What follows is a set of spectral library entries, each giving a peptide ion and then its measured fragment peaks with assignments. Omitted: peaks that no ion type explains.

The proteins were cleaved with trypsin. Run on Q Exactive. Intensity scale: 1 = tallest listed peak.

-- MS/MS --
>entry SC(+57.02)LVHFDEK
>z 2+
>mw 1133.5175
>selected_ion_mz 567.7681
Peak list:
110.0720:0.20 "imm H"
120.0814:1.00 "imm F"
129.1029:0.34 "y1-H2O"
133.0431:0.07 "imm C(cam)"
147.1133:0.16 "y1"
248.0709:0.24 "b2"
258.1454:0.16 "y2-H2O"
276.1549:0.08 "y2"
400.1612:0.09 "int(HFD)"
538.2506:0.09 "y4"
675.3103:0.11 "y5"
Chance of being right: 99%